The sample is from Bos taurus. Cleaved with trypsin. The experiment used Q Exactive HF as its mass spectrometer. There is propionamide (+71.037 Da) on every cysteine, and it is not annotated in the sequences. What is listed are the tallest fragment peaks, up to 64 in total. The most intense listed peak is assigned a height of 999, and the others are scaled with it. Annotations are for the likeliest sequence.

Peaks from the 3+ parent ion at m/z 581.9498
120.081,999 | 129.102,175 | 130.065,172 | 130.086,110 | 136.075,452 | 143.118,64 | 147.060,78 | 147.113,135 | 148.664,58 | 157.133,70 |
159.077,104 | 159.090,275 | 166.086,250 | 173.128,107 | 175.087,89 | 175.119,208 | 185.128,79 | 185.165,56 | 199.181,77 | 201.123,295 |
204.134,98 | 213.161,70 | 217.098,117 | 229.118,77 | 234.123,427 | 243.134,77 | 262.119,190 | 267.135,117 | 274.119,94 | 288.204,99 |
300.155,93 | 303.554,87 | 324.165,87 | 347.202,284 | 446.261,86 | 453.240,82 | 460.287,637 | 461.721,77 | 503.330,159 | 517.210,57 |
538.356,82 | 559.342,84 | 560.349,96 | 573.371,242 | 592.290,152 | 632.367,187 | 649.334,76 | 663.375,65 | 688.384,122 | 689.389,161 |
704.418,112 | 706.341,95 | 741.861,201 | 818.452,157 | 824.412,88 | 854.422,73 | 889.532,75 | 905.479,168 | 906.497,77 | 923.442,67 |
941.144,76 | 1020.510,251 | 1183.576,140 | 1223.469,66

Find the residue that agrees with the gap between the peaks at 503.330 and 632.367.
The two peaks differ by 129.037; this matches glutamate (E), residue mass 129.043.

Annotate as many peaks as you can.
  147.113 y1 +K
  503.330 y4 +SIR
  632.367 y5 +E
  818.452 y6 +W
  905.479 y7 +S
  453.240 y7(2+)
  1020.510 y8 +D
  1183.576 y9 +Y
  592.290 y9(2+)
  706.341 y11(2+) +DI
  741.861 y12(2+) +A
  262.119 b2 +NF
  129.102 y1-H2O
  130.086 y1-NH3
  234.123 a2
  173.128 internal-SI-CO
  201.123 internal-SI
  229.118 internal-DI
  274.119 internal-SW
  300.155 internal-ADI
  120.081 immonium F
  136.075 immonium Y
  159.090 immonium W

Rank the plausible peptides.
1. NFADIYDSWESIRK, probability 99%
Further peaks fit a co-eluting peptide: VSHVSTGGGASLELLEGK, charge 3, m/z 580.98; its peaks: y2 204.134, b3 324.165, y4 446.261, y5 559.342, y6 688.384